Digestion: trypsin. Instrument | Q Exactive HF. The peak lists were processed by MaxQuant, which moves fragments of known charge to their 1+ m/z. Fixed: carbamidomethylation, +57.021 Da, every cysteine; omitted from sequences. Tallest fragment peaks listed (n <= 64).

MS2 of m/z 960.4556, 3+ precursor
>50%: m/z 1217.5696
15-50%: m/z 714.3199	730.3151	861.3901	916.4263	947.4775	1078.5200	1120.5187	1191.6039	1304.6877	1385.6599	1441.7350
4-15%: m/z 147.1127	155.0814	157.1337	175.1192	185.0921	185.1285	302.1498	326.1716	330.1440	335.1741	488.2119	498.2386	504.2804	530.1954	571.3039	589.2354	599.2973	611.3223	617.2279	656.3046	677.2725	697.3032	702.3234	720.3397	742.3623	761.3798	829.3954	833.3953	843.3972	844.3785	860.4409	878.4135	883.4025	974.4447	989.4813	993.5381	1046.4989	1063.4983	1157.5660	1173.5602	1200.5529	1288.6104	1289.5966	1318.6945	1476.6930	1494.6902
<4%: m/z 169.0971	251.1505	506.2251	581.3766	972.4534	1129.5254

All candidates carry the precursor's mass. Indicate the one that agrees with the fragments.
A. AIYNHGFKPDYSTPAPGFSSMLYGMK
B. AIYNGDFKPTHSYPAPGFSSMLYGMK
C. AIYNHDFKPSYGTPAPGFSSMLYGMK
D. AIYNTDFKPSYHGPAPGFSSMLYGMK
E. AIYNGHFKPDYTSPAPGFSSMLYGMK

C
Counting the matched b and y ions gives 16 for A, 14 for B, 19 for C, 14 for D and 15 for E.

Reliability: 0.99
Ion assignments:
- y1, 147.11
- PG internal, 155.08
- a2, 157.13
- PA internal, 169.10
- PS internal, 185.09
- b2, 185.13
- PGF internal, 302.15
- y3, 335.17
- y4, 498.24
- PSYGT internal, 506.23
- YNHD internal, 530.20
- b5, 599.30
- y5, 611.32
- b6, 714.32
- y6, 742.36
- y7, 829.40
- a7, 833.40
- b7, 861.39
- y8, 916.43
- b8-NH3, 972.45
- b8, 989.48
- y9, 1063.50
- y10, 1120.52
- b10, 1173.56
- y11-NH3, 1200.55
- y11, 1217.57
- y12, 1288.61
- y13, 1385.66
- b13-H2O, 1476.69
- b13, 1494.69